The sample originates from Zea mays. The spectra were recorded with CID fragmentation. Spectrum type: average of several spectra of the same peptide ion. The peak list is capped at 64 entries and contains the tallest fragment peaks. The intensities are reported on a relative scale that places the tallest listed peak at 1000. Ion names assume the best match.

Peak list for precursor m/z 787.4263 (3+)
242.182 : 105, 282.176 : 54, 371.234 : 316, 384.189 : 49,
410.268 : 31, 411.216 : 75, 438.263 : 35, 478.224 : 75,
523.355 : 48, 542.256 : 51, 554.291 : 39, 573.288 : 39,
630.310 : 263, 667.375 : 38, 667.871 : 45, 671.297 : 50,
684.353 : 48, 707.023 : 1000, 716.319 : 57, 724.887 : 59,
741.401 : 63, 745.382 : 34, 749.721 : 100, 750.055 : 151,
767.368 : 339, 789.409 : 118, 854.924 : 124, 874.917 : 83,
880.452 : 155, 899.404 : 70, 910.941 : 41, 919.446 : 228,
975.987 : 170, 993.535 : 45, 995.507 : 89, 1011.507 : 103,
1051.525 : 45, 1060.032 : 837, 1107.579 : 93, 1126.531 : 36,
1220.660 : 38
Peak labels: 242.182: b2 | 282.176: int. PAI | 371.234: y3 | 384.189: y7²⁺ | 410.268: b4 | 411.216: int. PAIE | 523.355: b5 | 542.256: int. PAIEM | 554.291: y10²⁺ | 573.288: y5 | 630.310: y6 | 667.375: y12²⁺ | 667.871: y12²⁺ 13C | 671.297: int. PAIEME | 684.353: b12²⁺ | 707.023: y19³⁺ | 724.887: y13²⁺ | 749.721: y20³⁺ | 750.055: y20³⁺ 13C | 767.368: y7 | 789.409: y14²⁺ | 854.924: y15²⁺ | 880.452: y8 | 910.941: y16-NH3²⁺ | 919.446: y16²⁺ | 975.987: y17²⁺ | 993.535: y9 | 995.507: b18²⁺ | 1011.507: y18²⁺ | 1051.525: y19-NH3²⁺ | 1060.032: y19²⁺ | 1107.579: y10 | 1220.660: y11
ID: LKPAIEMEDLINLLHGSDPVR (confidence 0.99)
Modified residues: none; Calculated mass: 2359.2570 Da; Bond coverage: 17 of 20